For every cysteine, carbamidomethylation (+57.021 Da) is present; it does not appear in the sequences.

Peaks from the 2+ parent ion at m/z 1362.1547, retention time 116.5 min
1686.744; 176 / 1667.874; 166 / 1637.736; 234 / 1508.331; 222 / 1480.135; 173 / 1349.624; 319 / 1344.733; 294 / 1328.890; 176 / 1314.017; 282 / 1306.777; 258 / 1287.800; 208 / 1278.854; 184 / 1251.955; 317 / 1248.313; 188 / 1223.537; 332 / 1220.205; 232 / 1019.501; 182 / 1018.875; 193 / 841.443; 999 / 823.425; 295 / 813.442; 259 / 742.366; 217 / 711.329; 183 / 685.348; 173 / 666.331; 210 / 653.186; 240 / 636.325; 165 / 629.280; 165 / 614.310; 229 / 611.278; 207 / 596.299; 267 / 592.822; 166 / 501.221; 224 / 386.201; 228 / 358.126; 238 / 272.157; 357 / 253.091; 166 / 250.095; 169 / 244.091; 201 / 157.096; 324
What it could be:
#1 ISALNDAGVPVGDTPEEVADHIEDFL (90%)
Molecular formula: C119H183N29O44
Calculated mass: 2722.2974 Da
Error: -0.9 ppm
Bonds covered: 7 of 25
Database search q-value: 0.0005
Source protein: Succinate--CoA ligase [ADP-forming] subunit alpha (sucD, I3R7E4)
Organism: Haloferax mediterranei
Precursor neutral mass: 2722.295 Da
Fragment ions:
244.091	internal DAG
272.157	b3
386.201	internal SALN
596.299	b6-H2O
614.310	b6
636.325	y5
685.348	b7
742.366	b8
813.442	a9
823.425	b9-H2O
841.443	b9
1686.744	y15

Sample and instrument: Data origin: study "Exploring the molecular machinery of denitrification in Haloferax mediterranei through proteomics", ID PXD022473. The sample analysed here came from Haloferax mediterranei ATCC 33500. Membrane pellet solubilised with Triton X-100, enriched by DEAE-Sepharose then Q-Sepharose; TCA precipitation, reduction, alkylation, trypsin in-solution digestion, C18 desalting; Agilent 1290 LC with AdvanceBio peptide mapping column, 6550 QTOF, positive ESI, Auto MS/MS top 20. Sample conditions: strain: R-4 (ATCC 33500); material: membrane fraction (detergent micelles); genotype: wild type; treatment: anaerobic with 50 mM nitrate (denitrifying); time: 6 days anaerobic incubation; medium: 20% salt water with 0.5% yeast extract; extract: Triton X-100 solubilised membrane proteins; method: reversed-phase peptide LC, positive ESI QTOF, Auto MS/MS. Protease used: trypsin. Fragmentation used: CID.